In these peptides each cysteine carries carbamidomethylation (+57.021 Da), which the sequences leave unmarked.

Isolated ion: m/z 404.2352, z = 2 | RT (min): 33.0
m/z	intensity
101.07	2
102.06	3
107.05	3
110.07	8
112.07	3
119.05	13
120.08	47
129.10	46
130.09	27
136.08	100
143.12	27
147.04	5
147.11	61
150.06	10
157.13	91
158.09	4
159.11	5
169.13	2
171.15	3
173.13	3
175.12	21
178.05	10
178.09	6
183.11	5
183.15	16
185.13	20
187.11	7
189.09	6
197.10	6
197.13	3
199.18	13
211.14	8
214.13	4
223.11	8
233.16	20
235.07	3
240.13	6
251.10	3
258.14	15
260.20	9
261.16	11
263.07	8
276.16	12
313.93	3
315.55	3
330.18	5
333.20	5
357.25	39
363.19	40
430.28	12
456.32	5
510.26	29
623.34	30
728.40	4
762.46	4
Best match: AIIFSEK
Confidence: 0.50
Also possible: ALIFSEK (0.50)
Mass alone cannot separate the I and L versions.
Neutral mass: 806.456 Da
Labelled peaks, assuming the first: 102.06 immonium E, 120.08 immonium F, 129.10 y1-H2O, 130.09 y1-NH3, 147.11 y1, 157.13 a2, 185.13 b2, 233.16 int IF-CO, 258.14 y2-H2O, 261.16 int IF, 276.16 y2, 363.19 y3, 510.26 y4, 623.34 y5

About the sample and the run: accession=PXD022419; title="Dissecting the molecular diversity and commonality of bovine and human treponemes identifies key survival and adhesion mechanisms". Digestion: trypsin. Acquisition instrument: Q Exactive.